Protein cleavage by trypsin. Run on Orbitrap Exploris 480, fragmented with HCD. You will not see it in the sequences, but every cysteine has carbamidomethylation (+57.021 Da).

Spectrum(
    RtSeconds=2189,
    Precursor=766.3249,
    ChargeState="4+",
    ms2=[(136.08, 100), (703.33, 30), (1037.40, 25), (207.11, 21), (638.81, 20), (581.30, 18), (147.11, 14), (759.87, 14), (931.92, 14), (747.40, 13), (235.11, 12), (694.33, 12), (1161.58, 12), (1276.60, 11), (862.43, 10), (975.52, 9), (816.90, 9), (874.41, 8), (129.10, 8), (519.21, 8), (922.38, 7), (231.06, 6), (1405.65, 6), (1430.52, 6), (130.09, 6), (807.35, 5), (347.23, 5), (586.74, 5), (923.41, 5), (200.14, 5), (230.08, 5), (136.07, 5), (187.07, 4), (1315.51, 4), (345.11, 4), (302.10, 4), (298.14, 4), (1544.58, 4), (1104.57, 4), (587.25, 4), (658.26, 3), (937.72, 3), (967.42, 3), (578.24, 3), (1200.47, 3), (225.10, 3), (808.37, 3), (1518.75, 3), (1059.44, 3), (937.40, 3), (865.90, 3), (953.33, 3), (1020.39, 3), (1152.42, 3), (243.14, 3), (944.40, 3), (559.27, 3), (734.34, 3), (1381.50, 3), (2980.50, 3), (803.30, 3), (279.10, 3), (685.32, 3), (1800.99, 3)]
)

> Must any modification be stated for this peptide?
No modification to report.

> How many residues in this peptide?
The peptide is 26 residues long.

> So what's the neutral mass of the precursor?
It is 3061.270 Da, since (m/z − 1.00728) × 4 gives that value.

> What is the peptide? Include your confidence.
YAQSHGYDDYDDNLEDGEIDERDSLK - 99%

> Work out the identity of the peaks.
mz,ion
129.10,y1-H2O
130.09,y1-NH3
136.08,Y immonium
147.11,y1
187.07,int. GE
207.11,a2
225.10,int. SH
230.08,int. DN
231.06,int. DD
235.11,b2
243.14,int. LE
279.10,int. YD
302.10,int. EDG
345.11,int. DDN
347.23,y3
519.21,b9 2+
581.30,y10 2+
638.81,y11 2+
658.26,b11 2+
694.33,y12-H2O 2+
703.33,y12 2+
747.40,y6
759.87,y13 2+
807.35,b7
816.90,y14 2+
862.43,y7
865.90,y15-NH3 2+
874.41,y15 2+
922.38,b8
923.41,y16-NH3 2+
931.92,y16 2+
975.52,y8
1037.40,b9
1104.57,y9
1161.58,y10
1200.47,b10
1276.60,y11
1315.51,b11
1405.65,y12
1430.52,b12
1518.75,y13
1544.58,b13

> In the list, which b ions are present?
b2, b7, b8, b9, b10, b11, b12 and b13.

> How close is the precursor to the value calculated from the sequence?
The calculated m/z is 766.3247, so the error is +0.3 ppm.

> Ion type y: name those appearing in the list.
y1, y3, y6, y7, y8, y9, y10, y11, y12, y13, y14, y15 and y16.

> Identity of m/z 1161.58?
The ion observed at m/z 1161.58 is y10. It represents the last 10 residues (GEIDERDSLK), charge 1+.